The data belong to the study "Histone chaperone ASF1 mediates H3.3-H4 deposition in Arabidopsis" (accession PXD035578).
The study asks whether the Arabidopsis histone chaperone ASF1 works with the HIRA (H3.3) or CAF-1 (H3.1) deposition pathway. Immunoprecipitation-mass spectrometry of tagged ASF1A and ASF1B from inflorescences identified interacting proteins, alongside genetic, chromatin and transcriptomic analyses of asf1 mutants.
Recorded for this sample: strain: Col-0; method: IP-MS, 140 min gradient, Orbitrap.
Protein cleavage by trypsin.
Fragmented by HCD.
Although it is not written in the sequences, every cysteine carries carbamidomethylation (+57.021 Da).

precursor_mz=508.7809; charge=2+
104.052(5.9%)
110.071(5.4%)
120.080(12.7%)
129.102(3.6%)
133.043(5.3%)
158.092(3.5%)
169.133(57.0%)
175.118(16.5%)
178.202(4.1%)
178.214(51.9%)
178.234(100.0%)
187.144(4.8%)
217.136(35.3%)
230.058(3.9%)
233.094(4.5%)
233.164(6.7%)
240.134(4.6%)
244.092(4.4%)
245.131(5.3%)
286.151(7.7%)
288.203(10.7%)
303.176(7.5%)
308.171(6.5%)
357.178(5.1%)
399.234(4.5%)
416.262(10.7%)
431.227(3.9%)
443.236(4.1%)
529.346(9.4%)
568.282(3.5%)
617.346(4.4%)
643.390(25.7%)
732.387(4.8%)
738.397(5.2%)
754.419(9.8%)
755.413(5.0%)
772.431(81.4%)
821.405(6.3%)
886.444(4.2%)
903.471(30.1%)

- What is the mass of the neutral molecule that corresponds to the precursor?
  1015.547 Da [(m/z − 1.00728) × 2].

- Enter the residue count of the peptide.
  The peptide has 8 residues.

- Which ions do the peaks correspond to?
  m/z 175.118: y1 +R
m/z 303.176: y2 +Q
m/z 416.262: y3 +L
m/z 529.346: y4 +L
m/z 643.390: y5 +N
m/z 772.431: y6 +E
m/z 903.471: y7 +M
m/z 245.131: b2 +LM
m/z 158.092: y1-17
m/z 286.151: y2-17
m/z 399.234: y3-17
m/z 754.419: y6-18
m/z 886.444: y7-17
m/z 443.236: y7-18^2
m/z 217.136: a2
m/z 244.092: internal EN
m/z 357.178: internal ENL
m/z 104.052: imm M

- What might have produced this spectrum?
  LMENLLQR (99%)